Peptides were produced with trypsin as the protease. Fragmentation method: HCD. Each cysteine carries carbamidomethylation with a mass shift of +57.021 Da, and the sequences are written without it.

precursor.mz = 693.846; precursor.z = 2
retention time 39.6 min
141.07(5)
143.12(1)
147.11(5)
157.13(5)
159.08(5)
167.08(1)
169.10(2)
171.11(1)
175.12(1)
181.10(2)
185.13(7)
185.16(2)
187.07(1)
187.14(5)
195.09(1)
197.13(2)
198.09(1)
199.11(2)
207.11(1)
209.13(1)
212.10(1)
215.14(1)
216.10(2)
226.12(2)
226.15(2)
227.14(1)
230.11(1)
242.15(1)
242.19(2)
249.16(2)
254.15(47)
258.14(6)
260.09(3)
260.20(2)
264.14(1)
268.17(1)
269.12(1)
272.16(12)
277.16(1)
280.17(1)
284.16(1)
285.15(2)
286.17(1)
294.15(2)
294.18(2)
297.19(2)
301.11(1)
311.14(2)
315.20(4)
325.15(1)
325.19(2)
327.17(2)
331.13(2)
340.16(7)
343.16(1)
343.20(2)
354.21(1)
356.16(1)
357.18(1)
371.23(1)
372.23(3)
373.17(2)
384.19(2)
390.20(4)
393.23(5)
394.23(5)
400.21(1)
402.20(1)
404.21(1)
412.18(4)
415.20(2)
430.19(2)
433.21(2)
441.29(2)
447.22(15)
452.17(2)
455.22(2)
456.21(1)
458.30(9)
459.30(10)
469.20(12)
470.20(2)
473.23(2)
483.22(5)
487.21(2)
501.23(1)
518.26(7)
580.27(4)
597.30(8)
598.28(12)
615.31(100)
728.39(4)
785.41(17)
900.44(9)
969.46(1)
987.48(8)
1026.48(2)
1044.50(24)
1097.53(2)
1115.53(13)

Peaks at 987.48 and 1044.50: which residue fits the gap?
A gap of 57.02 fits glycine (G), residue mass 57.02.

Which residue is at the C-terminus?
K (lysine).

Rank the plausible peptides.
- GTLAGSDGLPAGNEK (prob. 0.99)

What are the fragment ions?
615.31 is y6 | 254.15 is b3-H2O | 1044.50 is y11 | 785.41 is y8 | 447.22 is y4 | 1115.53 is y12 | 598.28 is y6-NH3 | 272.16 is b3 | 469.20 is int PAGNE | 900.44 is y9 | 597.30 is y6-H2O | 987.48 is y10 | 185.13 is int LA | 340.16 is int PAGN | 518.26 is y5 | 258.14 is y2-H2O | 159.08 is b2 | 147.11 is y1 | 141.07 is b2-H2O | 157.13 is int LA-CO | 187.14 is int TL-CO | 728.39 is y7 | 390.20 is y3 | 315.20 is a4 | 260.09 is int GSD | 169.10 is int PA | 343.20 is b4 | 226.12 is int PAG | 430.19 is y4-NH3 | 373.17 is y3-NH3 | 197.13 is int TL-H2O | 1097.53 is y12-H2O | 1026.48 is y11-H2O | 325.19 is b4-H2O | 216.10 is int AGS | 331.13 is int AGSD | 215.14 is int TL | 242.15 is int LAG | 301.11 is int GNE | 969.46 is y10-H2O | 143.12 is int GL-CO | 171.11 is int GL | 286.17 is int TLA | 501.23 is y5-NH3 | 268.17 is int GLP | 198.09 is int AGS-H2O